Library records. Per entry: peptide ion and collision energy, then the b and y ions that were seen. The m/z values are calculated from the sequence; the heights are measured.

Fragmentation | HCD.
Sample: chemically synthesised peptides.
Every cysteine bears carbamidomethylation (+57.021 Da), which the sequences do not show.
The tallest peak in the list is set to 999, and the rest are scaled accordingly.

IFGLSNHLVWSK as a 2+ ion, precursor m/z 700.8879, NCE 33
147.113 999 y1
234.145 410 y2
261.160 360 b2
318.181 460 b3
420.224 539 y3
485.759 110 y8++
519.293 100 y4
570.812 190 y10++
632.377 150 y5
644.346 410 y11++
769.436 210 y6
882.483 170 b8
883.478 200 y7
970.510 270 y8
981.552 140 b9
1140.616 679 y10

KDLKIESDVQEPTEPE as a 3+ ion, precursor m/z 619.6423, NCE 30
148.060 60 y1
244.129 10 b2
245.113 999 y2
357.213 10 b3
485.308 20 b4
572.256 20 y5
578.814 30 b10++
598.392 20 b5
643.335 70 b11++
691.862 20 b12++
727.435 20 b6
742.386 30 b13++
806.907 40 b14++
807.399 30 y14++
929.494 20 b8
1028.562 30 b9
1156.621 30 b10
1285.663 90 b11

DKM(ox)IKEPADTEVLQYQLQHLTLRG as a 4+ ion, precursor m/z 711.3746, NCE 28
244.129 227 b2
348.711 45 y6++
391.165 91 b3
446.272 136 y4
465.242 136 b8++
469.283 91 y8++
490.612 45 y12+++
504.249 91 b4
522.755 272 b9++
533.312 91 y9++
559.356 91 y5
573.279 91 b10++
614.844 500 y10++
632.344 91 b5
637.800 454 b11++
678.873 500 y11++
687.334 454 b12++
694.704 182 y18+++
696.415 182 y6
735.415 999 y12++
743.877 136 b13++
761.386 136 b6
780.417 45 y20+++
784.949 454 y13++
807.906 136 b14++
824.474 136 y7
849.470 227 y14++
867.123 136 y22+++
899.994 227 y15++
929.476 91 b8
937.558 136 y8
957.508 136 y16++

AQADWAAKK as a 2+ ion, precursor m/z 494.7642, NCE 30
147.113 220 y1
200.103 619 b2
271.140 80 b3
275.208 100 y2
346.245 80 y3
386.167 40 b4
395.216 20 y7++
417.282 80 y4
459.246 130 y8++
603.361 220 y5
718.388 210 y6
789.425 999 y7

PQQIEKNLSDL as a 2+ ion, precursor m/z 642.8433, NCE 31
132.102 140 y1
226.119 999 b2
247.129 220 y2
334.161 130 y3
354.177 529 b3
419.725 70 b7++
447.245 40 y4
467.261 360 b4
476.267 100 b8++
519.783 150 b9++
561.288 40 y5
577.296 589 b10++
594.317 60 y10++
596.304 230 b5
689.383 190 y6
724.399 100 b6
818.425 400 y7
838.442 90 b7
931.509 220 y8
951.526 150 b8
1038.558 60 b9
1059.568 350 y9
1153.585 60 b10
1187.627 130 y10

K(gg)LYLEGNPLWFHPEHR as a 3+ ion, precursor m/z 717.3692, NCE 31
175.119 200 y1
312.178 290 y2
338.170 100 y5++
356.229 330 b2
411.704 60 y6++
441.220 30 y3
466.745 60 b7++
504.744 140 y7++
515.272 30 b8++
519.293 310 b3
538.273 999 y4
561.286 20 y8++
609.812 370 y9++
632.377 90 b4
666.833 100 y10++
675.332 539 y5
695.344 290 y11++
759.865 230 y12++
761.419 110 b5
816.408 350 y13++
818.441 60 b6
822.401 659 y6
897.939 829 y14++
932.484 300 b7
954.481 130 y15++
1008.480 569 y7
1121.564 80 y8
1142.620 120 b9
1218.617 260 y9
1328.700 30 b10
1389.681 50 y11
1518.724 40 y12

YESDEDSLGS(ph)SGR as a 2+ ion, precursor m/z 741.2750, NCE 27
175.119 150 y1
232.140 180 y2
293.113 999 b2
380.145 90 b3
495.172 80 b4
543.192 410 y5
656.276 200 y6
743.308 290 y7
858.335 270 y8
987.378 110 y9
1102.405 140 y10
1189.437 869 y11

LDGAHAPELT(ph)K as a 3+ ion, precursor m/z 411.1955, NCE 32
147.113 999 y1
229.118 340 b2
247.622 140 b5++
502.234 300 y9++
791.368 250 b8

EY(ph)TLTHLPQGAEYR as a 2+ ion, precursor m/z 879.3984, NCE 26
175.119 110 y1
338.182 200 y2
467.225 30 y3
586.296 50 y10++
595.283 50 y5
688.259 50 b5
693.362 130 y12++
814.877 100 y13++
820.395 999 y7
825.318 180 b6
933.479 200 y8
938.402 390 b7
1070.538 210 y9
1171.585 140 y10
1420.614 40 b12